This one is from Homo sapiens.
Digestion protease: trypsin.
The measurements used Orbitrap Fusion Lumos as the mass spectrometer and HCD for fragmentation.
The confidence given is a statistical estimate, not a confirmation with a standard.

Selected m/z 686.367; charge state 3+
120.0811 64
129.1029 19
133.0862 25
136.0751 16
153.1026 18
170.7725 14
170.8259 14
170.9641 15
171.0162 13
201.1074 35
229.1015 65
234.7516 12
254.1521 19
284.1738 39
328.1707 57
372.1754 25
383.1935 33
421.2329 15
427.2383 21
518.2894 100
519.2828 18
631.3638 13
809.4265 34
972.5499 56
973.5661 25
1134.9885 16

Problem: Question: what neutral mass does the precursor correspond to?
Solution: 2056.079 Da, the result of (m/z minus 1.00728) times 3.

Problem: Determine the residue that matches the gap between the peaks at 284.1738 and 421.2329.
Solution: A gap of 137.0591 fits histidine (H), residue mass 137.0589.

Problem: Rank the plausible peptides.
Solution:
1) PMVVPGVEFEPMLIPHHK | 99%

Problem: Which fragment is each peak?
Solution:
* 284.1738 = y_2+
* 421.2329 = y_3+
* 518.2894 = y_4+
* 972.5499 = y_8+
* 229.1015 = b_2+
* 328.1707 = b_3+
* 427.2383 = b_4+
* 809.4265 = b_8+
* 129.1029 = y_1-H2O+
* 201.1074 = a_2+
* 254.1521 = VPG internal
* 383.1935 = PGVE internal
* 120.0811 = immonium F

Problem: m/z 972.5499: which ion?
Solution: That peak, m/z 972.5499, is y_8+: the last 8 residues (PMLIPHHK), charge 1+.